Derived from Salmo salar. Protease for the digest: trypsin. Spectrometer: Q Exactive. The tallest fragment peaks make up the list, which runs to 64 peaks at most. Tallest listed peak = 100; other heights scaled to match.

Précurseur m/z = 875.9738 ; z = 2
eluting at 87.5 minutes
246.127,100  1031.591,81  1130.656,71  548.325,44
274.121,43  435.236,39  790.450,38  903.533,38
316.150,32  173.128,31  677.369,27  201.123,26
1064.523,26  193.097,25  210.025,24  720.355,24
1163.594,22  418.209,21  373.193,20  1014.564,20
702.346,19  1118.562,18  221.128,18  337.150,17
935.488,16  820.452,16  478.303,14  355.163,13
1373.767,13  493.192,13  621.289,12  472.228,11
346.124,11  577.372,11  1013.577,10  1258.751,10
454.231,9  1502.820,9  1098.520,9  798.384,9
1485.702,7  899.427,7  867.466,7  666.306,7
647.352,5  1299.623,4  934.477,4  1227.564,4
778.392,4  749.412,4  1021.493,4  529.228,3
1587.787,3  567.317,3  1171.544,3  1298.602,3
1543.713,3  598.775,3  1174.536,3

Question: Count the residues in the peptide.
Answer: Residue count: 14.

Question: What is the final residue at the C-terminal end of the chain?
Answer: Arginine (R)

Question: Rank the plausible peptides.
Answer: FTEDKVQLLELPYR
Certainty: 0.99

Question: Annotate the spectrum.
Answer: y3 435.24 | y4 548.33 | y5 677.37 | y6 790.45 | y7 903.53 | y8 1031.59 | y9 1130.66 | y10 1258.75 | y11 1373.77 | y12 1502.82 | b4 493.19 | b5 621.29 | b6 720.36 | y3-NH3 418.21 | y8-H2O 1013.58 | y8-NH3 1014.56 | b6-H2O 702.35 | a2 221.13 | prec-NH3²⁺ 867.47 | internal-TED 346.12

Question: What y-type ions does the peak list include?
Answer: y3, y4, y5, y6, y7, y8, y9, y10, y11 and y12.